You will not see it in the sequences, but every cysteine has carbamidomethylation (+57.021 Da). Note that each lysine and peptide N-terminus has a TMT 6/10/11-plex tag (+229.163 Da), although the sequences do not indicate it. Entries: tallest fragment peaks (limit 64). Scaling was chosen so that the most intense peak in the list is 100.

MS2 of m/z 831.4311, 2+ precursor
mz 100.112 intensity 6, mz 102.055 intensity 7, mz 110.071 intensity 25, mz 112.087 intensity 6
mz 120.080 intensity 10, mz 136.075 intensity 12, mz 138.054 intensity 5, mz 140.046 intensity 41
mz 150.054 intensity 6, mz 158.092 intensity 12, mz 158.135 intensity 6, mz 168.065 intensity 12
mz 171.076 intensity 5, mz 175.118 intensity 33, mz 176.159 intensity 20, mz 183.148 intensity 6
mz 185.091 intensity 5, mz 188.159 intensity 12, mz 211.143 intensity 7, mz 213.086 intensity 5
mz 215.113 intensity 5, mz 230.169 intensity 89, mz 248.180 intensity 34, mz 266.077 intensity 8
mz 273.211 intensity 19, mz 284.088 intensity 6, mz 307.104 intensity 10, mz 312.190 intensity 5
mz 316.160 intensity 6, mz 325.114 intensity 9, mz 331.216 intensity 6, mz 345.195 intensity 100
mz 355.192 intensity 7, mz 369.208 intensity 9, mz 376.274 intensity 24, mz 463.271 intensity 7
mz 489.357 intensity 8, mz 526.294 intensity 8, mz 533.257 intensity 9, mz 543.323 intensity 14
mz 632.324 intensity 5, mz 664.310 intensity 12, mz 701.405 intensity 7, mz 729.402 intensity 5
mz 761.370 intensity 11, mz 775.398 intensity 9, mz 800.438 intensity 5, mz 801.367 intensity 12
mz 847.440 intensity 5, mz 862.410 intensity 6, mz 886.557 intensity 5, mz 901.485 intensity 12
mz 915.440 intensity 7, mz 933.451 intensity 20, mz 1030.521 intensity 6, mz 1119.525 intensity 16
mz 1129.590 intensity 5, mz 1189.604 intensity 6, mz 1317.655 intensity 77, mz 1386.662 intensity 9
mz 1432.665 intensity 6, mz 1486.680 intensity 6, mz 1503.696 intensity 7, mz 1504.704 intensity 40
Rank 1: N[Deamidated]GMVETAWPITGR
Assignment confidence: 99%
Lower-ranked matches: -
Molecular formula: C70[13C]4H117N18[15N]O22S
Theoretical neutral mass: 1660.8446 Da
Precursor error: +1.8 ppm
Bond coverage: 8 of 12
Precursor neutral mass: 1660.848 Da
Annotation: Imm-E 102.055, Imm-R-NH3 112.087, y1-NH3+ 158.092, y1+ 175.118, y2-NH3+ 215.113, tag ion 230.169, internal PIT 312.190, y3-NH3+ 316.160, b1+ 345.195, y5-NH3+ 526.294, b3+ 533.257, y5+ 543.323, b4+ 632.324, y6+ 729.402, b5+ 761.370, y7+ 800.438, b6+ 862.410, y8+ 901.485, b7-H2O+ 915.440, b7+ 933.451, y9+ 1030.521, b8+ 1119.525, y10+ 1129.590, y12+ 1317.655

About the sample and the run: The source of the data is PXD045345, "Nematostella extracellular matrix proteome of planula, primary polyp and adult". Taxon: Nematostella vectensis. The sample: material: decellularized mesoglea (extracellular matrix). The enzyme used for digestion was trypsin. MS used: Q Exactive.